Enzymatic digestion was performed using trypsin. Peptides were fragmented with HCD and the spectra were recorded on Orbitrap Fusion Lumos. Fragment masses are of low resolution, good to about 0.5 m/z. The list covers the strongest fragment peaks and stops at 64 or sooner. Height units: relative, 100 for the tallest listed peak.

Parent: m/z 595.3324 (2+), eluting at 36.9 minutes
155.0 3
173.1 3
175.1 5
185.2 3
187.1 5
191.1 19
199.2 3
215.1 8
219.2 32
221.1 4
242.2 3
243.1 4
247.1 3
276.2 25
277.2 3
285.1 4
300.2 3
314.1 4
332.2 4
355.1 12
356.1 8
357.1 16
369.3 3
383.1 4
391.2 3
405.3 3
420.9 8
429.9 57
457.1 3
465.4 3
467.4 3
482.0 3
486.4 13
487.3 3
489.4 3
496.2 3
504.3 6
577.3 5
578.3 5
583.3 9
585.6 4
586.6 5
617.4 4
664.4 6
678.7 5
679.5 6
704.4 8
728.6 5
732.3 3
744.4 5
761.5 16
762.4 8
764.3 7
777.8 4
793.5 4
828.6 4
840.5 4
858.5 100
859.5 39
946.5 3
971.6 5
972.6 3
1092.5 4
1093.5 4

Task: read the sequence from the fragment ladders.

The precursor is at m/z 595.3324, its charge is 2+, and its neutral mass is 1188.650 Da.

y series, read from the C-terminus, starting from water plus a proton (19.018):
y1 175.1: +156.1 = R
y2 276.2: +101.1 = T
y3 391.2: +115.0 = D
y4 504.3: +113.1 = L/I
y5 617.4: +113.1 = L/I
y6 704.4: +87.0 = S
y7 761.5: +57.1 = G
y8 858.5: +97.0 = P
y9 971.6: +113.1 = L/I
Remaining mass between the last y ion and MH+: 218.1 = perhaps A + F, or A + M(+15.99), or C + D, or M + S (order unknown)

b series, reading in from the N-terminus, initial value a proton (1.007):
b2 219.2: +218.2 = perhaps A + F, or A + M(+15.99), or C + D, or M + S (order unknown)
b3 332.2: +113.0 = L/I

Sequence with mass gaps: [218.2]LPGSLLDTR. Any L could be I.

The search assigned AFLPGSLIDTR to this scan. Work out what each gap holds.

218.2 Da is AF, whose residues add up to 218.106.
Peptide mass: 1188.650 Da (calculated).

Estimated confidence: almost certain
Fragment matches:
| m/z | ion |
|---|---|
| 858.5 | y8 |
| 429.9 | y8^2 |
| 859.5 | y8 M+1 |
| 219.2 | b2 |
| 276.2 | y2 |
| 191.1 | a2 |
| 761.5 | y7 |
| 486.4 | y9^2 or b5 |
| 762.4 | y7 M+1 |
| 420.9 | y8-18^2 |
| 704.4 | y6 |
| 504.3 | y4 |
| 175.1 | y1 |
| 971.6 | y9 |
| 617.4 | y5 |
| 332.2 | b3 |
| 314.1 | b3-18 |
| 840.5 | y8-18 |
| 972.6 | y9 M+1 |
| 391.2 | y3 |